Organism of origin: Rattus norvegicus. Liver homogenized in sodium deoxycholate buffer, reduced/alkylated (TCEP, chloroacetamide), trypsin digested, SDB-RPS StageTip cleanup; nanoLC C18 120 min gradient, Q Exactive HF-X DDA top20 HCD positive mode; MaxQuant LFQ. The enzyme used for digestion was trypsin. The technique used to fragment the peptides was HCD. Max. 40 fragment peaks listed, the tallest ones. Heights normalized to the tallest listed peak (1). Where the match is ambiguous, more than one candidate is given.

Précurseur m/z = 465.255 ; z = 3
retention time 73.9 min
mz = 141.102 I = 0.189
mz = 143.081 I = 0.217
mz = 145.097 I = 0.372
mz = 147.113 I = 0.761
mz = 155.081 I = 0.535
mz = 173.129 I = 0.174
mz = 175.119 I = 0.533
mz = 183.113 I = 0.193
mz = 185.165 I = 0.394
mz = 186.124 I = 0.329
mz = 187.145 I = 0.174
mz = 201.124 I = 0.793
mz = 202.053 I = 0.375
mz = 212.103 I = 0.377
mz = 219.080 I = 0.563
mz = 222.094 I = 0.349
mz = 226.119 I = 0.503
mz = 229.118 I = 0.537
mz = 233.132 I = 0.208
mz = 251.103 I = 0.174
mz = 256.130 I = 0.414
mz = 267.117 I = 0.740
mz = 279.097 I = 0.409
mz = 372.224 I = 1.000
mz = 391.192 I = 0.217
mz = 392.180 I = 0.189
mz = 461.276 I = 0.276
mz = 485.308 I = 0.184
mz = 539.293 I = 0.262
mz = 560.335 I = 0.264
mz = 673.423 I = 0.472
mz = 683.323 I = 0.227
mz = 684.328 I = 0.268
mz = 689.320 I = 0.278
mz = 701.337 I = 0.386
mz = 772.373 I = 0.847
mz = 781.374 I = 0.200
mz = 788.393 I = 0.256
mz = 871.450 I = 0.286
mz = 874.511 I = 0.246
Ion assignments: y1+ 147.113, b2-CH4SO+ 155.081, b2+ 219.080, y3+ 372.224, y4+ 485.308, y7+ 874.511
Best candidate: AM[Oxidation]LSTGFK[Carbamidomethyl]IPQK (about even, 40%)
Measured neutral mass: 1392.743 Da